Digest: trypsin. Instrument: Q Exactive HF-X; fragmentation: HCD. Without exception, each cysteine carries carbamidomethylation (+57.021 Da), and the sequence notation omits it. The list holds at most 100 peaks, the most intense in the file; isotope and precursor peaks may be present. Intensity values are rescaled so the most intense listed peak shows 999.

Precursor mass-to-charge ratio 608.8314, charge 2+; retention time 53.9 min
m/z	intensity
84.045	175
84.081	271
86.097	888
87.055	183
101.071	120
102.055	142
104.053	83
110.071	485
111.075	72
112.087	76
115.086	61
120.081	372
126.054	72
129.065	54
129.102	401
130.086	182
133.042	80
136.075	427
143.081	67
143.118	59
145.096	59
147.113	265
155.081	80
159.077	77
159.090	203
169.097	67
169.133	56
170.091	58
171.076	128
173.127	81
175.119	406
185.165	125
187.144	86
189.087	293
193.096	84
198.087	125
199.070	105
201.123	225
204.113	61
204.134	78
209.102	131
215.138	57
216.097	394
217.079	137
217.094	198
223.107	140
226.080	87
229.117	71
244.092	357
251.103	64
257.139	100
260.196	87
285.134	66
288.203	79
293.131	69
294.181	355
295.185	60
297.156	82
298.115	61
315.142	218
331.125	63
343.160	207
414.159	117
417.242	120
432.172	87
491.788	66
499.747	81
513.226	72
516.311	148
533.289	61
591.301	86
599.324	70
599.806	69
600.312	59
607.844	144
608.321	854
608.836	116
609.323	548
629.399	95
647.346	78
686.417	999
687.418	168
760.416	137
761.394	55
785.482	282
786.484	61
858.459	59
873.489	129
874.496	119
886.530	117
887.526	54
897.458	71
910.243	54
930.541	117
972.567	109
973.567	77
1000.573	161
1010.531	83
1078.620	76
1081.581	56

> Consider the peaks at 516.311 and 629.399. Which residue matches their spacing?
Taking the difference yields 113.088, in agreement with leucine or isoleucine (L/I), residue mass 113.084.

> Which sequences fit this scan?
SENTVGLVIER
P(correct): 99%

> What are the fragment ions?
175.119 [y1]; 417.242 [y3]; 516.311 [y4]; 629.399 [y5]; 686.417 [y6]; 785.482 [y7]; 886.530 [y8]; 1000.573 [y9]; 217.079 [b2]; 331.125 [b3]; 432.172 [b4]; 491.788 [y9-H2O^2]; 199.070 [b2-H2O]; 414.159 [b4-H2O]; 513.226 [b5-H2O]; 189.087 [a2]; 84.045 [imm(E-H2O)]; 86.097 [imm(L/I)]; 87.055 [imm(N)]; 102.055 [imm(E)]; 112.087 [imm(R-NH3)]; 687.418 [y6 iso1]; 786.484 [y7 iso1]; 887.526 [y8 iso1]

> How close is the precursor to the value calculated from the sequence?
The calculated value is m/z 608.8302, and the resulting error is +1.9 ppm.

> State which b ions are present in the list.
b2, b3 and b4.